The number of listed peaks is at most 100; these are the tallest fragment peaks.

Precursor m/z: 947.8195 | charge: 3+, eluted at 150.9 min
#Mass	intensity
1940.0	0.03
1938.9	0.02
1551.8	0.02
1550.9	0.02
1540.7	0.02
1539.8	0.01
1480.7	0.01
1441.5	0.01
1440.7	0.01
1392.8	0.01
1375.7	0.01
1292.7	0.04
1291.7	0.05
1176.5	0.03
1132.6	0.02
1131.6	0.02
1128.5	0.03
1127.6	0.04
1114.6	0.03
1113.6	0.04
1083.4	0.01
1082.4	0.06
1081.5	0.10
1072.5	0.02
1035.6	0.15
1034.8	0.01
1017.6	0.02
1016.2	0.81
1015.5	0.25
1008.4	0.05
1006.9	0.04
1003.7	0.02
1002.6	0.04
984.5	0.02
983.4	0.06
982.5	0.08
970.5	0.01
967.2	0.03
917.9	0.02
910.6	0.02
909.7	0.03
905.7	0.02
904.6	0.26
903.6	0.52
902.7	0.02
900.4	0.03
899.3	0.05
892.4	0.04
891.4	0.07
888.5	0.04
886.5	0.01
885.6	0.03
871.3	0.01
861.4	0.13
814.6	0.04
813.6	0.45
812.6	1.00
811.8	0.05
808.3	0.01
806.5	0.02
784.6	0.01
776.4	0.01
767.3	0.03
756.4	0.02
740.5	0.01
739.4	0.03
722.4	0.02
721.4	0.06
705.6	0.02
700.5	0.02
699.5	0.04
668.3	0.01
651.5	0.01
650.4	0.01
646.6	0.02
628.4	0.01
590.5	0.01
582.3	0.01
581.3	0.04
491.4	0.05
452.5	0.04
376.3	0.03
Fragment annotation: 812.6 (b6), 903.6 (y6), 813.6 (b6 isotope), 904.6 (y6 isotope), 1015.5 (y16(2+)), 1291.7 (y9), 491.4 (y2), 699.5 (b5), 1292.7 (y9 isotope), 452.5 (y6(2+)), 1113.6 (y8-H2O), 1002.6 (y7), 909.7 (b7), 967.2 (y15(2+)), 885.6 (y6-H2O), 376.3 (y1), 646.6 (y9(2+)), 1003.7 (y7 isotope), 910.6 (b7 isotope), 1131.6 (y8), 705.6 (y4), 1550.9 (b13), 700.5 (b5 isotope), 1392.8 (b11), 628.4 (b4), 590.5 (y3), 886.5 (y6-H2O isotope)
Peptide call: (+229.16)-AIVDALPPPC(+57.02)ESAC(+57.02)T(+27.99)VPTDVDK(+229.16)
Reliability: 0.90
Modified residues: a TMT 6/10/11-plex tag on the N-terminus, carbamidomethylation on C10, carbamidomethylation on C14, formylation on T15 and a TMT 6/10/11-plex tag on K22; Chemical formula: C117[13C]8H203N27[15N]2O41S2; Theoretical neutral mass: 2840.4342 Da; Matched intensity: 55%; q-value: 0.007; Organism: Homo sapiens; Measured neutral mass: 2840.437 Da; Order taken from the database: A1-D4, P8-E11, S12-A13, P17-T18

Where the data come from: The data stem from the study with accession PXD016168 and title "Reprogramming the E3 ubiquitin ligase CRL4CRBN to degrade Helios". The sample derives from Homo sapiens. Recorded for this sample: run type: fraction series; strain: Jurkat; material: cells; health: T-cell acute lymphoblastic leukemia cell line; time: 4 hours; tmt channels: vehicle (DMSO) x3, ALV1 1 µM, ALV2 1 µM; fraction: 23. The digesting enzyme was trypsin. Spectra were acquired by CID fragmentation; the instrument was Orbitrap Fusion Lumos. Fragments were measured at unit resolution, so match them within 0.5 m/z.